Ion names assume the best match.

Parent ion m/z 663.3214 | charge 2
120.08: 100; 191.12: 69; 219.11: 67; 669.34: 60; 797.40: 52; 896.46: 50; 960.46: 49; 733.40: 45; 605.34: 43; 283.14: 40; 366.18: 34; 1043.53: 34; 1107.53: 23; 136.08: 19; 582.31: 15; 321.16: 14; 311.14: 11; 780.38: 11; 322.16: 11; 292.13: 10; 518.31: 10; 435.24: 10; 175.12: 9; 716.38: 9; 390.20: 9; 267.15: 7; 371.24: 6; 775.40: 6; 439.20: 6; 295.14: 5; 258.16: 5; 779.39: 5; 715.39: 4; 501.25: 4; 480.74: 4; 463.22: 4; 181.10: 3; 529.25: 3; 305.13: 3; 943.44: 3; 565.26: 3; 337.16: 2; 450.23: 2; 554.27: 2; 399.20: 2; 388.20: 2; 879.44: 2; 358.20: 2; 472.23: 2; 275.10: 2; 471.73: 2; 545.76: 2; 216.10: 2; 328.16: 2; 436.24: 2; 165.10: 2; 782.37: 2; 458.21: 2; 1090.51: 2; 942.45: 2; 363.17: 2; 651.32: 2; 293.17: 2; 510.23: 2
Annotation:
120.08: imm F
191.12: a2
219.11: b2
669.34: y5
797.40: y6
896.46: y7-CH4SO
960.46: y7
733.40: y6-CH4SO
605.34: y5-CH4SO
283.14: int(FY-CO)
366.18: b3
1043.53: y8-CH4SO
1107.53: y8
136.08: imm Y
582.31: y4
311.14: int(FY)
780.38: y6-NH3
322.16: y2
292.13: int(YQ)
518.31: y4-CH4SO
435.24: y3
175.12: y1
390.20: y6-H2O²⁺
267.15: int(FF-CO)
371.24: y3-CH4SO
439.20: int(FYQ)
295.14: int(FF)
258.16: y2-CH4SO
779.39: y6-H2O
501.25: a4
480.74: y7²⁺
529.25: b4
305.13: y2-NH3
943.44: y7-NH3
554.27: y8²⁺
399.20: y6²⁺
472.23: y7-NH3²⁺
471.73: y7-H2O²⁺
545.76: y8-NH3²⁺
216.10: int(QS)
458.21: int(FFY)
1090.51: y8-NH3
942.45: y7-H2O
363.17: int(QSF)
651.32: y5-H2O
Peptide: AFFYQSFLM[Oxidation]R (0.99)
PTMs: oxidation on M9
Mass error: +0.6 ppm
Matched intensity: 93%
Precursor neutral mass: 1324.628 Da
Order not shown by the fragments: A1-F2

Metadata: The sample originates from Homo sapiens. Cleaved with trypsin. Ions fragmented via HCD.